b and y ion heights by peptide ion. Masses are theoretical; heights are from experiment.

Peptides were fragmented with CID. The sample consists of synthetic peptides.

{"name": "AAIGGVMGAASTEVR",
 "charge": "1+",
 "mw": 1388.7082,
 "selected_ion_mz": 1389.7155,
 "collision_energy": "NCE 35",
 "msms": [[1134.557, 100, "y12"], [1077.536, 78, "y11"], [1247.641, 78, "y13"], [790.405, 76, "y8"], [799.413, 63, "b10"], [921.446, 58, "y9"], [728.376, 50, "b9"], [1020.514, 50, "y10"], [733.384, 36, "y7"], [662.347, 34, "y6"], [591.310, 30, "y5"], [1116.535, 29, "b13"], [886.445, 28, "b11"], [657.339, 26, "b8"], [1318.678, 26, "y14"], [504.278, 23, "y4"], [1215.604, 18, "b14"], [600.317, 16, "b7"], [469.277, 12, "b6"], [987.493, 6, "b12"], [403.230, 4, "y3"]]}

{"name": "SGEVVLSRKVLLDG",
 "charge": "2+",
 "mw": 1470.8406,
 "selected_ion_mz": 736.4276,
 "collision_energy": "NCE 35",
 "msms": [[698.912, 100, "b13(2+)"], [1055.621, 42, "b10"], [641.398, 35, "b12(2+)"], [585.324, 26, "b6"], [887.531, 26, "y8"], [1000.615, 26, "y9"], [599.880, 24, "y11(2+)"], [584.856, 23, "b11(2+)"], [956.552, 23, "b9"], [373.172, 21, "b4"], [274.103, 17, "b3"], [828.457, 16, "b8"], [1099.683, 16, "y10"], [472.240, 15, "b5"], [672.356, 15, "b7"], [528.314, 14, "b10(2+)"], [644.398, 13, "y6"], [417.234, 12, "y4"], [1168.705, 11, "b11"], [550.345, 10, "y10(2+)"], [664.401, 9, "y12(2+)"], [692.912, 8, "y13(2+)"], [444.269, 7, "y8(2+)"], [800.499, 6, "y7"], [516.303, 4, "y5"], [304.150, 3, "y3"], [478.780, 1, "b9(2+)"], [500.811, 1, "y9(2+)"], [1198.752, 1, "y11"], [1281.789, 1, "b12"]]}

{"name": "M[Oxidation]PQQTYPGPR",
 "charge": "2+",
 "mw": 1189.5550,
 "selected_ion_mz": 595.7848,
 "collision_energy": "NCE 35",
 "msms": [[426.246, 100, "y4"], [818.416, 30, "y7"], [589.309, 26, "y5"], [690.357, 25, "y6"], [522.267, 16, "y9(2+)"], [765.324, 16, "b6"], [946.474, 15, "y8"], [473.741, 13, "y8(2+)"], [501.213, 8, "b4"], [373.154, 7, "b3"], [245.095, 6, "b2"], [329.193, 6, "y3"], [272.172, 3, "y2"], [409.711, 3, "y7(2+)"], [1043.527, 3, "y9"], [602.260, 2, "b5"], [862.376, 1, "b7"]]}

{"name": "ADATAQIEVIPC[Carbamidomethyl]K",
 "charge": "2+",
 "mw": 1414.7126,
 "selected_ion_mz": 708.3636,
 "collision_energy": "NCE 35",
 "msms": [[404.196, 100, "y3"], [1012.531, 88, "b10"], [517.280, 24, "y4"], [899.447, 23, "b9"], [745.391, 14, "y6"], [986.534, 11, "y8"], [671.336, 10, "b7"], [858.475, 9, "y7"], [258.108, 6, "b3"], [616.349, 6, "y5"], [1057.571, 5, "y9"], [307.143, 4, "y2"], [558.252, 4, "b6"], [800.378, 4, "b8"], [430.193, 3, "b5"], [615.332, 3, "y11(2+)"], [672.845, 3, "y12(2+)"], [1269.614, 3, "b12"], [1158.619, 2, "y10"], [359.156, 1, "b4"]]}

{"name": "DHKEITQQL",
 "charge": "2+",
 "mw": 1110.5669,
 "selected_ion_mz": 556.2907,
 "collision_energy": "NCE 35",
 "msms": [[490.743, 100, "b8(2+)"], [623.315, 97, "b5"], [852.421, 85, "b7"], [859.488, 85, "y7"], [498.777, 80, "y8(2+)"], [253.093, 66, "b2"], [489.267, 62, "y4"], [260.160, 42, "y2"], [724.362, 37, "b6"], [510.231, 25, "b4"], [426.714, 23, "b7(2+)"], [381.188, 15, "b3"], [731.393, 14, "y6"], [388.219, 12, "y3"], [362.685, 8, "b6(2+)"], [602.351, 8, "y5"], [980.480, 5, "b8"], [430.248, 2, "y7(2+)"]]}

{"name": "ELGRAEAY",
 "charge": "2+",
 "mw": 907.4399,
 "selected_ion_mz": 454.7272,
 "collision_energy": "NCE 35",
 "msms": [[182.081, 100, "y1"], [253.118, 52, "y2"], [666.321, 18, "y6"], [727.373, 17, "b7"], [364.190, 8, "b7(2+)"], [656.336, 7, "b6"], [243.134, 3, "b2"], [382.161, 2, "y3"]]}

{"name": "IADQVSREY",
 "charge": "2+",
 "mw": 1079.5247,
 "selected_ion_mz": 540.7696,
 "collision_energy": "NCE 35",
 "msms": [[770.416, 100, "b7"], [554.257, 92, "y4"], [450.233, 52, "b8(2+)"], [896.411, 49, "y7"], [899.458, 48, "b8"], [653.325, 37, "y5"], [527.282, 32, "b5"], [182.081, 22, "y1"], [467.225, 21, "y3"], [428.214, 16, "b4"], [185.128, 15, "b2"], [781.384, 15, "y6"], [311.124, 14, "y2"], [448.709, 14, "y7(2+)"], [300.155, 11, "b3"], [967.448, 8, "y8"], [614.314, 7, "b6"], [385.711, 4, "b7(2+)"], [484.228, 3, "y8(2+)"], [391.196, 1, "y6(2+)"]]}

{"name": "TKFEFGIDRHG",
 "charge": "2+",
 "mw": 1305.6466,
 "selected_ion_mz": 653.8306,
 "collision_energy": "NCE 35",
 "msms": [[1077.511, 100, "y9"], [616.315, 94, "b10(2+)"], [801.400, 73, "y7"], [539.259, 56, "y9(2+)"], [930.443, 55, "y8"], [369.199, 43, "y3"], [938.462, 35, "b8"], [484.226, 27, "y4"], [377.218, 18, "b3"], [506.261, 17, "b4"], [597.310, 16, "y5"], [1094.563, 16, "b9"], [230.150, 15, "b2"], [469.735, 15, "b8(2+)"], [823.435, 14, "b7"], [603.307, 12, "y10(2+)"], [213.098, 8, "y2"], [547.785, 6, "b9(2+)"], [401.204, 5, "y7(2+)"], [412.221, 5, "b7(2+)"], [465.725, 5, "y8(2+)"], [710.351, 3, "b6"], [327.670, 1, "y6(2+)"]]}

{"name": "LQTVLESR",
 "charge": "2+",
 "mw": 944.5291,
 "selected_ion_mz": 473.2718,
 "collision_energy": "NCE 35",
 "msms": [[704.394, 100, "y6"], [242.150, 42, "b2"], [504.278, 24, "y4"], [603.346, 18, "y5"], [343.198, 12, "b3"], [262.151, 10, "y2"], [391.194, 10, "y3"], [442.266, 7, "b4"], [416.730, 6, "y7(2+)"], [684.393, 4, "b6"], [555.350, 3, "b5"], [832.452, 1, "y7"]]}